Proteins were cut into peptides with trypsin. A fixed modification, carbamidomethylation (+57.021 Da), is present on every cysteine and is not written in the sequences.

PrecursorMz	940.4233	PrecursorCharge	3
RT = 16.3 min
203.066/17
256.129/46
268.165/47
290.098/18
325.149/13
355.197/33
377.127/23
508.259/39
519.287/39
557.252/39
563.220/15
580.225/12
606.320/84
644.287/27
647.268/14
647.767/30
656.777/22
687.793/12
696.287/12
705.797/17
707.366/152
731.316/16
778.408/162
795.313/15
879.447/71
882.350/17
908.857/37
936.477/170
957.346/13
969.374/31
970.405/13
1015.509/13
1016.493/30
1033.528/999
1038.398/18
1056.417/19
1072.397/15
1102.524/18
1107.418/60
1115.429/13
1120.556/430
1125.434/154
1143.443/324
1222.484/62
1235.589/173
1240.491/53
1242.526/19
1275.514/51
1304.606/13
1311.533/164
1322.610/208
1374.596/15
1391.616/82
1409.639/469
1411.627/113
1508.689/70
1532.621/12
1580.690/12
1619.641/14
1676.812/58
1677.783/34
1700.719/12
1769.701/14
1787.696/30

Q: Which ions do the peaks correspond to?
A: [(519.287, "y5"), (606.320, "y6"), (707.366, "y7"), (778.408, "y8"), (879.447, "y9"), (936.477, "y10"), (1033.528, "y11"), (1120.556, "y12"), (1235.589, "y13"), (1322.610, "y14"), (1409.639, "y15"), (1508.689, "y16"), (1676.812, "y18"), (1374.596, "y29++"), (580.225, "b5"), (795.313, "b8"), (882.350, "b9"), (969.374, "b10"), (1056.417, "b11"), (1143.443, "b12"), (1240.491, "b13"), (1311.533, "b14"), (705.797, "b15++"), (1015.509, "y11-H2O"), (1016.493, "y11-NH3"), (508.259, "y11-H2O++"), (1304.606, "y14-H2O"), (1391.616, "y15-H2O"), (1038.398, "b11-H2O"), (1125.434, "b12-H2O"), (563.220, "b12-H2O++"), (1222.484, "b13-H2O"), (647.268, "b14-H2O++"), (647.767, "b14-NH3++"), (1769.701, "b19-NH3"), (203.066, "SD internal"), (256.129, "SPA internal"), (268.165, "PAV internal"), (290.098, "SSD internal"), (355.197, "SPAV internal"), (377.127, "SSDS internal"), (557.252, "PAVSSD internal")]

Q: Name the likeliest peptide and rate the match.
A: APHCNGASSSSSPAVSSDSPGTATSSGTVR
Chance of being right: 99%
Other possibilities: none

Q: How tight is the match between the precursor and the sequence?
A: Calculated m/z 940.4214 implies an error of +2.0 ppm.

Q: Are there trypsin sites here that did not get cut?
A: No site was missed.